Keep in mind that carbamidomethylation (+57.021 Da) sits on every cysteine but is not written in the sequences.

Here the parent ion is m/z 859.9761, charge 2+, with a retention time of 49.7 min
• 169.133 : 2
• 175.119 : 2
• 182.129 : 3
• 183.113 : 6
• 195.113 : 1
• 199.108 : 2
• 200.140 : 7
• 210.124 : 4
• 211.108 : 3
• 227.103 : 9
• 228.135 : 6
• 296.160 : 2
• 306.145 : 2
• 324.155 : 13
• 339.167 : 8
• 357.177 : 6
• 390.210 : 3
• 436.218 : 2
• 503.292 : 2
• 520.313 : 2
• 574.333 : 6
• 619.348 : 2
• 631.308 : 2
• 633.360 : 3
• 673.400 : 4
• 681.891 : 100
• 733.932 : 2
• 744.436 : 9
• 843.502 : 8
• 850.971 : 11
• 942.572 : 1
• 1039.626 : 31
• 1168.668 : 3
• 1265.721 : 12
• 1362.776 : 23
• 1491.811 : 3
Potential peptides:
* QVEPPEPVVAVALGASR (prob. 0.99)
Cleavages seen: 13 of 16 | From protein: Mucosal addressin cell adhesion molecule 1 (MADCAM1, Q13477) | Organism: Homo sapiens | Residues whose order the peaks leave open: Q1-V2, G14-S16
Peak annotations:
y1: 175.119
internal-PP: 195.113
internal-EP-CO: 199.108
a2: 200.140
b2-H2O: 210.124
b2-NH3: 211.108
internal-EP: 227.103
b2: 228.135
internal-EPP-H2O: 306.145
internal-EPP: 324.155
b3-H2O: 339.167
b3: 357.177
y4: 390.210
b4-H2O: 436.218
y5: 503.292
y11^2: 520.313
y6: 574.333
internal-PPEPVV: 619.348
y13^2: 633.360
y7: 673.400
y14^2: 681.891
y8: 744.436
y9: 843.502
precursor-H2O^2: 850.971
y10: 942.572
y11: 1039.626
y12: 1168.668
y13: 1265.721
y14: 1362.776
y15: 1491.811

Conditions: The sample under study is from Homo sapiens. Peptide fragmentation: HCD.